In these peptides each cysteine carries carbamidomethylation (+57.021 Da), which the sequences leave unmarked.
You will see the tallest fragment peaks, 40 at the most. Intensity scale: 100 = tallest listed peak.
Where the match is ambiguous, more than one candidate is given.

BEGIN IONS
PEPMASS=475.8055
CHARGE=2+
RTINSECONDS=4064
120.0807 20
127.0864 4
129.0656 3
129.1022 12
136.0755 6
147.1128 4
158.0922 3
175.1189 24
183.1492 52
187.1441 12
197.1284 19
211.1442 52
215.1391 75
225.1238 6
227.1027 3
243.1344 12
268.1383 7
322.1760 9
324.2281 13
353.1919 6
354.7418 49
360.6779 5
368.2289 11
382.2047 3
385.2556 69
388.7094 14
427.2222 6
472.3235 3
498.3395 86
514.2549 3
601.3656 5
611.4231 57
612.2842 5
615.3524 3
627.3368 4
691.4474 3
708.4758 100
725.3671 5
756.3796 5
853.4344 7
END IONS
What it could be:
1) EIPILPLR - likely, 75%
2) ELPLLPLR - unlikely, 20%
Mass alone cannot separate the I and L versions.
Observed mass: 949.596 Da
Peaks accounted for (first sequence):
ion	m/z
y1	175.1189
y3	385.2556
y4	498.3395
y5	611.4231
y6	708.4758
y6++	354.7418
b2	243.1344
y1-NH3	158.0922
y3-NH3	368.2289
y6-NH3	691.4474
b2-H2O	225.1238
b3-H2O	322.1760
a2	215.1391
int. IP-CO	183.1492
int. IP	211.1442
int. IPI	324.2281

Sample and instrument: enzyme=trypsin. MS2 spectra: HCD, acquired on Orbitrap Exploris 480.